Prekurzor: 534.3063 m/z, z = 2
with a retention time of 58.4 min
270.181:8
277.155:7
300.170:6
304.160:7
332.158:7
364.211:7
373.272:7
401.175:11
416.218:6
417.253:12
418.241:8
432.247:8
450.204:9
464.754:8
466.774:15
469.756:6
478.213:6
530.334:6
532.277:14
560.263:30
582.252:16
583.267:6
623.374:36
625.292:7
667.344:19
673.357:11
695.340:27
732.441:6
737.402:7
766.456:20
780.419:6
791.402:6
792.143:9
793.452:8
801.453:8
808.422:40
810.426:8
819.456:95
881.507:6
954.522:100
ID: LYS[-18.0106]VSYLLK
Confidence: high, 85%
PTMs: dehydration on S3 | Elemental formula: C53H82N10O13 | Matched intensity: 40% | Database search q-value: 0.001 | Protein match: Filamin-A (FLNA, P21333) | Protein positions: 2613-2621 | Organism: Homo sapiens
Annotated peaks:
- y8+, 954.522
- b7+, 808.422
- y5+, 623.374
- b6+, 695.340
- a6+, 667.344
- b5+, 532.277
- b2+, 277.155
- internal YS[-18.0106]V, 332.158

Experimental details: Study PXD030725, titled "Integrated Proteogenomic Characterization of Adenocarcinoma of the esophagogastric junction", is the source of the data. The sample comes from Homo sapiens. The sample: material: esophagogastric junction tissue. Protease used: trypsin. For these measurements the instrument was autoflex.